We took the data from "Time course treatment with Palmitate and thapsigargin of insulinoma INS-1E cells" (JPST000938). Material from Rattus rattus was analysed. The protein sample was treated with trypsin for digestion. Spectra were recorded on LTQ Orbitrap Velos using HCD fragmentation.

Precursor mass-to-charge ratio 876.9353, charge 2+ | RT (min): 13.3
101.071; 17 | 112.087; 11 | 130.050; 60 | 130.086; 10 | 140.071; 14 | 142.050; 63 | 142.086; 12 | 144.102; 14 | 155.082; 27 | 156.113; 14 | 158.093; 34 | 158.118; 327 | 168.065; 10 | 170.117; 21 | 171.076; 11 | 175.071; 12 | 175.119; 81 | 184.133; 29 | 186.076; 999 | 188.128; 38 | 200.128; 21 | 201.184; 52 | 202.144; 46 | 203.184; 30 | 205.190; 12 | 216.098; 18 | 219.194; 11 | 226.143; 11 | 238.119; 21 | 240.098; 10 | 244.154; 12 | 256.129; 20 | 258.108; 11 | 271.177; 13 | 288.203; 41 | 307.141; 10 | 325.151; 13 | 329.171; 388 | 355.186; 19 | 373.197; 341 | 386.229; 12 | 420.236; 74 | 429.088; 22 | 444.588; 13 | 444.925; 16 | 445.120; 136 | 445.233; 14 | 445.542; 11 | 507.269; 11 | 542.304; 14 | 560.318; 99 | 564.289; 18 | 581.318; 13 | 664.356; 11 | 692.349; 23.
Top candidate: (itraq8)-DSGQPGTSSSQELR (prob. 0.90)
Formula: C63[13C]7H117N22[15N]O29
Calculated mass: 1751.8593 Da
Precursor error: -1.8 ppm
Matched intensity: 10%
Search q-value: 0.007
Neutral mass: 1751.856 Da
Order taken from the database: P5-E12
Identified fragments: 101.07 (imm(Q)), 112.09 (imm(R-NH3)), 158.09 (y1-NH3), 175.12 (y1), 271.18 (y2-NH3), 288.20 (y2), 420.24 (b1), 507.27 (b2), 564.29 (b3), 664.36 (a4), 692.35 (b4)